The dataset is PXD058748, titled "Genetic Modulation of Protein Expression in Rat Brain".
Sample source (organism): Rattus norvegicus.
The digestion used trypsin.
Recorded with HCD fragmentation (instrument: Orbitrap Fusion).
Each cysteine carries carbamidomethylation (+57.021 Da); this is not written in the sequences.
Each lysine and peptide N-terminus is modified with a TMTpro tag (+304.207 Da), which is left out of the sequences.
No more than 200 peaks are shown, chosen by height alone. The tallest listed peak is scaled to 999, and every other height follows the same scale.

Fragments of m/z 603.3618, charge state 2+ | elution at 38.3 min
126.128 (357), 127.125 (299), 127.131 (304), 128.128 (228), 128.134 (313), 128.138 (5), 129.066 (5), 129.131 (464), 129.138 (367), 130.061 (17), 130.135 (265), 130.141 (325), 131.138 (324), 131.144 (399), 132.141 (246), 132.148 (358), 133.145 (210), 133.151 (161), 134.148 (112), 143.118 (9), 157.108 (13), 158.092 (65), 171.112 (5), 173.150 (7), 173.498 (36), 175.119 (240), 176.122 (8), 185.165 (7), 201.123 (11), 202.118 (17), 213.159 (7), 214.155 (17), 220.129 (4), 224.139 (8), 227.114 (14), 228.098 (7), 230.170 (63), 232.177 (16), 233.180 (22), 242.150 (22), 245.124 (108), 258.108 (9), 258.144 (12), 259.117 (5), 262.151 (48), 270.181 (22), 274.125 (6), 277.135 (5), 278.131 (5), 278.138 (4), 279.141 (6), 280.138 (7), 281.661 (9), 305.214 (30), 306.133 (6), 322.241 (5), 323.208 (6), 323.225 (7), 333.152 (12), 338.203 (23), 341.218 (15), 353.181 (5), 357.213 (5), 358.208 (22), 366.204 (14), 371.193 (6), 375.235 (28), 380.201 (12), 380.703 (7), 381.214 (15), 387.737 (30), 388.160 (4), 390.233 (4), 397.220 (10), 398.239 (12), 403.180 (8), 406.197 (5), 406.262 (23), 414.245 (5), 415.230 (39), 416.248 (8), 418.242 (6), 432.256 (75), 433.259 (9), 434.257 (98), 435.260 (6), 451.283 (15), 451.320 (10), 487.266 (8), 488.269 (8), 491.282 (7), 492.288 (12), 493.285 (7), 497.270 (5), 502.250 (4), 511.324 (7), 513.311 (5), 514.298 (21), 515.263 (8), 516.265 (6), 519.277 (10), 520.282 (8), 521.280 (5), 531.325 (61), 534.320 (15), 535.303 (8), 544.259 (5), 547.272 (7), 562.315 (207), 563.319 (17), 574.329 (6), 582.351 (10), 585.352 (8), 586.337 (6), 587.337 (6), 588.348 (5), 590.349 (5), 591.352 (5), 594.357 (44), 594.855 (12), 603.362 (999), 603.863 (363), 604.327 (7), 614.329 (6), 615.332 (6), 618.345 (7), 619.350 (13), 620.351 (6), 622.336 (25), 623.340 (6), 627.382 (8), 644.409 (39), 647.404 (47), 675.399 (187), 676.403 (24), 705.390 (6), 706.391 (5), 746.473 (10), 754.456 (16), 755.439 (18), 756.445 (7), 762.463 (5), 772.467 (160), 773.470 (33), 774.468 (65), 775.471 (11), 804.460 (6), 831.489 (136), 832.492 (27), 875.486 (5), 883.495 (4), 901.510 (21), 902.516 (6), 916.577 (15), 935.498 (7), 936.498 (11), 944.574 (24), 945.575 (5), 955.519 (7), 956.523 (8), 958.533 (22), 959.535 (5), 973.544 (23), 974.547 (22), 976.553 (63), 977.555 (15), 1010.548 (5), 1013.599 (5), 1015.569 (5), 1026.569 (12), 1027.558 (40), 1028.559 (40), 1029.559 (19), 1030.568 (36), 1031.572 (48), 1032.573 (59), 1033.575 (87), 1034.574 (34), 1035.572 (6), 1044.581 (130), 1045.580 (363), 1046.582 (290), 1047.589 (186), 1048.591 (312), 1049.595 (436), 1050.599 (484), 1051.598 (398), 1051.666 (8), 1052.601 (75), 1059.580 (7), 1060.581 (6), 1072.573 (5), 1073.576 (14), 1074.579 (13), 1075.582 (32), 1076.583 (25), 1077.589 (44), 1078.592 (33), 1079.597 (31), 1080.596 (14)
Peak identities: 603.36 prec(2+) | 129.13 reporter | 131.14 reporter | 129.14 reporter | 603.86 prec(2+) 13C | 132.15 reporter | 126.13 reporter | 130.14 reporter | 131.14 reporter | 128.13 reporter | 127.13 reporter | 127.13 reporter | 130.14 reporter | 132.14 reporter | 175.12 y1 | 128.13 reporter | 133.15 reporter | 562.32 b2 | 675.40 b3 | 133.15 reporter | 772.47 y7 | 831.49 b5 | 134.15 reporter | 245.12 y2-NH3 | 434.26 b1 | 432.26 y4 | 158.09 y1-NH3 | 774.47 b4 | 531.33 y5 | 262.15 y2 | 647.40 a3 | 594.36 prec-H2O(2+) | 644.41 y6 | 415.23 y4-NH3 | 773.47 y7 13C | 305.21 tag ion | 375.24 y3 | 832.49 b5 13C | 676.40 b3 13C | 944.57 b6 | 406.26 a1 | 358.21 y3-NH3 | 270.18 internal IVG | 514.30 y5-NH3 | 755.44 y7-NH3 | 563.32 b2 13C | 754.46 y7-H2O | 916.58 a6 | 534.32 a2 | 341.22 internal QIV | 157.11 y1-H2O | 258.14 internal GIS | 398.24 internal QIVG | 594.86 prec-H2O(2+) 13C | 775.47 b4 13C | 746.47 a4 | 433.26 y4 13C | 627.38 y6-NH3 | 176.12 y1 13C | 756.45 y7-NH3 13C | 435.26 b1 13C | 945.58 b6 13C | 1013.60 b7-H2O | 128.14 reporter | 513.31 y5-H2O | 414.25 y4-H2O | 357.21 internal VGIS
Best candidate: EQIVGISR (85%); alternatively EQIVGLSR (15%)
Theoretical neutral mass: 1204.7100 Da
Error: -0.8 ppm
Intensity explained: 65%
Measured neutral mass: 1204.709 Da